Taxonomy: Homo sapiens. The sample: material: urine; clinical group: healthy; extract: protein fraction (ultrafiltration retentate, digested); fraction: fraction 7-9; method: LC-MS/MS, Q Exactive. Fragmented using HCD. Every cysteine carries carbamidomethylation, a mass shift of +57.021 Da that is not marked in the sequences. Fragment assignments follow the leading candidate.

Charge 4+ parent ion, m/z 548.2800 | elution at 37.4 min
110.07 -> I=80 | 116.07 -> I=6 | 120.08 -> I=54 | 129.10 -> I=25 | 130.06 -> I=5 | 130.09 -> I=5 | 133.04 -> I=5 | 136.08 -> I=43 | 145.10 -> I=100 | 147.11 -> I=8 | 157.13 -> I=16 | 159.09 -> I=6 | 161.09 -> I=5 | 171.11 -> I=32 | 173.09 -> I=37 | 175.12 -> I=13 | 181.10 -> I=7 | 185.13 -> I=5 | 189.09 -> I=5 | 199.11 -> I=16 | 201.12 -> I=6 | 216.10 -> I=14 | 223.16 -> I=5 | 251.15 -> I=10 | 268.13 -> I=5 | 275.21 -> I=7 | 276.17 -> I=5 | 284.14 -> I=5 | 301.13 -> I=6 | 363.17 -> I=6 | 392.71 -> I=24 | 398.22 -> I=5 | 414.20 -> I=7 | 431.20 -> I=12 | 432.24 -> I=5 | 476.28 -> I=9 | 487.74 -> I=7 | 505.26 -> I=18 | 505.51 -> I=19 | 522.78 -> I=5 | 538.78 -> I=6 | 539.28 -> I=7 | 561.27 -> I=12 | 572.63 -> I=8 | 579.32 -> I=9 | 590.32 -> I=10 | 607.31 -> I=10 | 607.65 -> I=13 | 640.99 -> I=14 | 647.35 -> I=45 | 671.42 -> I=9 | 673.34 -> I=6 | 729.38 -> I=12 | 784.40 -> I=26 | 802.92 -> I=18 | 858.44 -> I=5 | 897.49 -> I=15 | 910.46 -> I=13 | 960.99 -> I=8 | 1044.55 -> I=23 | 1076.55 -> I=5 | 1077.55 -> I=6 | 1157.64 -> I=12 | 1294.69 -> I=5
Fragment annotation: y1 +R at 175.12, y2 +T at 276.17, y4 +SL at 476.28, y5 +N at 590.32, y6 +G at 647.35, y7 +H at 784.40, y7^2+ at 392.71, y8 +L at 897.49, y9 +F at 1044.55, y9^2+ at 522.78, y10 +L at 1157.64, y10^2+ at 579.32, y11 +H at 1294.69, y11^3+ at 432.24, y12^2+ +Y at 729.38, y13^2+ +F at 802.92, y15^2+ +SQ at 910.46, y15^3+ at 607.31, y16^2+ +T at 960.99, y16^3+ at 640.99, y17^3+ +P at 673.34, y17^4+ at 505.26, b2 +TA at 173.09, y14-NH3^2+ at 858.44, a2 at 145.10, int(TS-CO) at 161.09, int(PT-CO) at 171.11, int(PT-H2O) at 181.10, int(TS) at 189.09, int(PT) at 199.11, int(SL) at 201.12, int(SQ) at 216.10, int(HL-CO) at 223.16, int(HL) at 251.15, int(YH) at 301.13, int(SQF) at 363.17, imm. H at 110.07, imm. F at 120.08, imm. Y at 136.08, y17^4+ M+1 at 505.51, y15^3+ M+1 at 607.65
Putative peptide: TAPTSQFYHLFLHGNSLTR - fairly high, 90%
Formula: C100H148N28O28 | Theoretical neutral mass: 2189.1018 Da | Precursor error: -5.0 ppm | Backbone bonds with an ion: 15 of 18 | Neutral mass: 2189.091 Da | Residues the ladder does not order: T1-A2, S5-Q6, S16-L17